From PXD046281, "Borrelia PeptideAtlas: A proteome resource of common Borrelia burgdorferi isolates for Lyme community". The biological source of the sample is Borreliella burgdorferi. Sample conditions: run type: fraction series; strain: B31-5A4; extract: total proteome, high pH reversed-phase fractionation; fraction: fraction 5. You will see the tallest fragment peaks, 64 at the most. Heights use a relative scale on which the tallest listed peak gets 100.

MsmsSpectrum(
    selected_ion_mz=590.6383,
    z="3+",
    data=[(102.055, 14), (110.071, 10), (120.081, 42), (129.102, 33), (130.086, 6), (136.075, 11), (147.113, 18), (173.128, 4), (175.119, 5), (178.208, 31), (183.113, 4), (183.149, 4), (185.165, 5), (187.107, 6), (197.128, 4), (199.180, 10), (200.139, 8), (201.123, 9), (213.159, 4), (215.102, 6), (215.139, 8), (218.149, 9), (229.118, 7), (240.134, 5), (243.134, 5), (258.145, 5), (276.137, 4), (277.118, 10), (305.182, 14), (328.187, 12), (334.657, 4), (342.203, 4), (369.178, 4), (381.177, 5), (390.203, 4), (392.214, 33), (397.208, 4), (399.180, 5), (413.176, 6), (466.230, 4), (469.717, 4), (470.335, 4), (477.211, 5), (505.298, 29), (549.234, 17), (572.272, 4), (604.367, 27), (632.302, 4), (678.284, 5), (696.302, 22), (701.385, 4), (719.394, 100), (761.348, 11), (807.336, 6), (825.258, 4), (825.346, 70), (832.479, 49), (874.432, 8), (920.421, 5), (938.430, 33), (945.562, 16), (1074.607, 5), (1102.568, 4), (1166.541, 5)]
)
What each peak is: {"y1": 147.113, "y2": 218.149, "y3": 305.182, "y4": 392.214, "y5": 505.298, "y6": 604.367, "y7": 719.394, "y8": 832.479, "y9": 945.562, "y10": 1074.607, "b2": 276.137, "b5": 549.234, "b6": 696.302, "b7": 825.346, "b7++": 413.176, "b8": 938.430, "b8++": 469.717, "b10": 1166.541, "y1-H2O": 129.102, "y1-NH3": 130.086, "y2-H2O": 200.139, "y2-NH3": 201.123, "y7-H2O": 701.385, "b6-CH4SO": 632.302, "b7-CH4SO": 761.348, "b7-H2O": 807.336, "b8-CH4SO": 874.432, "b8-H2O": 920.421, "int. VI-CO": 185.165, "int. DV-CO": 187.107, "int. VI": 213.159, "int. DV": 215.102, "int. EL-CO": 215.139, "int. LD": 229.118, "int. EL": 243.134, "int. FE": 277.118, "int. LDV": 328.187, "int. LLD": 342.203, "int. FEL": 390.203, "imm. E": 102.055, "imm. F": 120.081}
Likeliest peptide: M(ox)KDSAFELLDVISSAK - confident, 99%
Chemical formula: C77H128N18O27S; Precursor mass error: +0.8 ppm; Share of listed intensity explained: 83%; Bond coverage: 12 of 15; Measured neutral mass: 1768.893 Da; Order not shown by the fragments: M1-K2, D3-A5